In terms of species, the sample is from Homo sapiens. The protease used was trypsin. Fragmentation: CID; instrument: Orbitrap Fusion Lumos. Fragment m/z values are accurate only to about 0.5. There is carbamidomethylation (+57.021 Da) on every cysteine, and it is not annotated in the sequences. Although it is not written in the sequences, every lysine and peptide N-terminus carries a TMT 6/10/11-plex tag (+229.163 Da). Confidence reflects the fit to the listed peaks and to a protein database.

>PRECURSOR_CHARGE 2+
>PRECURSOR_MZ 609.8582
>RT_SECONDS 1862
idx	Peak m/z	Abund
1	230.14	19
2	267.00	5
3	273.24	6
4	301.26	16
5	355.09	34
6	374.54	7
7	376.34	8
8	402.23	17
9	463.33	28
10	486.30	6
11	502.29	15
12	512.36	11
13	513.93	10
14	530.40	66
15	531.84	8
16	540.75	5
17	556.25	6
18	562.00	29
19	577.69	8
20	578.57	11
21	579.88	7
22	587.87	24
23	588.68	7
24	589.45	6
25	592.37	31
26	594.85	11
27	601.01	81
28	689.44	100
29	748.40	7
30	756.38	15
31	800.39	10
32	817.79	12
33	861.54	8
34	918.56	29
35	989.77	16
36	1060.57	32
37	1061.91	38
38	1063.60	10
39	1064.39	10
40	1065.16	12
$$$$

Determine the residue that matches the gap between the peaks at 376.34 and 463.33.
Observed 86.99, residue mass 87.03, matched to serine (S).

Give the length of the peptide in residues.
The peptide has 7 residues.

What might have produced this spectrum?
ATQPESK, probability 0.99

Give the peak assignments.
y4 689.44
parent-H2O²⁺ 601.01
b3 530.40
y3 592.37
y6 918.56
y2 463.33
b2 402.23
b1 301.26
b5 756.38
a3 502.29
b3-H2O 512.36
y5-NH3 800.39
y1 376.34
a1 273.24

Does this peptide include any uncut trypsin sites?
None.

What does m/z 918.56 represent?
You are looking at y6 at m/z 918.56, which corresponds to the last 6 residues (TQPESK), charge 1+.

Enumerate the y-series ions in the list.
y1, y2, y3, y4 and y6.

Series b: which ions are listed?
b1, b2, b3 and b5.